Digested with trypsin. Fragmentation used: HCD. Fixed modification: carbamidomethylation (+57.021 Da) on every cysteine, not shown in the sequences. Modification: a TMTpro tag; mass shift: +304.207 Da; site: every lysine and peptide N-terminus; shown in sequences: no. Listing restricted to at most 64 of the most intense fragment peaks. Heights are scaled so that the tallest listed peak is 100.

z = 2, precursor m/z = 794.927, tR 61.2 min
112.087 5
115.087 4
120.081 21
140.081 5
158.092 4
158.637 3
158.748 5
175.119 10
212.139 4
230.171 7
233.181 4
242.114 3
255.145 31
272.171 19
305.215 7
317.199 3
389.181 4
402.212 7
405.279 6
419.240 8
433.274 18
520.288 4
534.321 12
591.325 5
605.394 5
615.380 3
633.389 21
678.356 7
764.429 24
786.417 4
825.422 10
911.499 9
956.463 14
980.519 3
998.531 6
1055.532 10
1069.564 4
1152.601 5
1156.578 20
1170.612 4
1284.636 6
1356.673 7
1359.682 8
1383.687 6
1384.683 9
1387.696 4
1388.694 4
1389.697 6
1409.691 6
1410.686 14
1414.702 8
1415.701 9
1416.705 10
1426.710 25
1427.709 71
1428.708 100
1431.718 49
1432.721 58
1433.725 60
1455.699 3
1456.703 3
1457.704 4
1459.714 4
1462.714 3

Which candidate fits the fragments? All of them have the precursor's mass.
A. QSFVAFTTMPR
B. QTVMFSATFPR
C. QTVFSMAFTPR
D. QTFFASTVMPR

B.

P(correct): 99%
Interpreted peaks: y1 at 175.119; y2 at 272.171; y3 at 419.240; y4 at 520.288; y5 at 591.325; y6 at 678.356; y7 at 825.422; y8 at 956.463; y9 at 1055.532; y10 at 1156.578; b1 at 433.274; b2 at 534.321; b3 at 633.389; b4 at 764.429; b5 at 911.499; b6 at 998.531; b7 at 1069.564; b8 at 1170.612; y1-NH3 at 158.092; y2-NH3 at 255.145; y3-NH3 at 402.212; b3-H2O at 615.380; b6-H2O at 980.519; b8-H2O at 1152.601; a1 at 405.279; a3 at 605.394; p-NH3(2+) at 786.417; imm(R-NH3) at 112.087; imm(F) at 120.081; intact tag at 305.215